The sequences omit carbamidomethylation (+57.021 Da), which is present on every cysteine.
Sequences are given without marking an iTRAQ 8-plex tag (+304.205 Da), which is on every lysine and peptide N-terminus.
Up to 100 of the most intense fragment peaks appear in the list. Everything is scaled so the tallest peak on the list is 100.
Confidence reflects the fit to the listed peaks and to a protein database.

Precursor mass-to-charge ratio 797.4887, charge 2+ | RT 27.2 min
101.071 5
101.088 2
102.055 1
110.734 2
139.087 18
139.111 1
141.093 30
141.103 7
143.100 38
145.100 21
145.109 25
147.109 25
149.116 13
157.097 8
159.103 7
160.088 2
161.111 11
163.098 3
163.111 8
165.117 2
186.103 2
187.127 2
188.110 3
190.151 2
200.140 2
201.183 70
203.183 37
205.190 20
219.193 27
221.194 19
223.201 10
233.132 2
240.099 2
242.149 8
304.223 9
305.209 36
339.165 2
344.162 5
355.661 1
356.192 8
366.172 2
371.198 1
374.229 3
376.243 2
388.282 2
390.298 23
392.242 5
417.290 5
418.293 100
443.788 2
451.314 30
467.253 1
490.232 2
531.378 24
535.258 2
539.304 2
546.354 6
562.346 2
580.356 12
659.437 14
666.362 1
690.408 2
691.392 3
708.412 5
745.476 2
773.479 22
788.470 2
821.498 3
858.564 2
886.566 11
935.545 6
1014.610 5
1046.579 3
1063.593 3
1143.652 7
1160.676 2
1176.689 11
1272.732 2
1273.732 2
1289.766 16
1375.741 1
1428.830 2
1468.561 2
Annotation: 101.071 is imm. Q; 102.055 is imm. E; 305.209 is tag ion; 356.192 is int. IQN; 390.298 is a1+; 418.293 is b1+; 451.314 is y1+; 531.378 is b2+; 562.346 is y2-H2O+; 580.356 is y2+; 659.437 is b3+; 690.408 is y3-H2O+; 691.392 is y3-NH3+; 708.412 is y3+; 745.476 is a4+; 773.479 is b4+; 788.470 is precursor-H2O++; 821.498 is y4+; 858.564 is a5+; 886.566 is b5+; 935.545 is y5+; 1014.610 is b6+; 1046.579 is y6-NH3+; 1063.593 is y6+; 1143.652 is b7+; 1176.689 is y7+
Proposed sequence: IIQNLQEK
Conf.: firm
Mods: only the fixed ones
Calculated mass: 1592.9711 Da
Error: -5.2 ppm
Cleavages seen: 7 of 7
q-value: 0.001
From protein: ATP-dependent DNA helicase (pcrA, B0JUH2)
Residues: 522-529
Neutral mass: 1592.963 Da

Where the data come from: The sample was taken from Microcystis aeruginosa. Recorded for this sample: strain: FACHB-905; material: cells; medium: BG-11 with varied phosphorus; time: 7 days; mixed conditions: phosphorus 5.4 mg/L (2 replicates), 0.054 mg/L (3 replicates), 0 mg/L (3 replicates); fraction: SCX fraction 7. The proteins had been digested by trypsin. Spectra were recorded on Q Exactive HF using HCD fragmentation.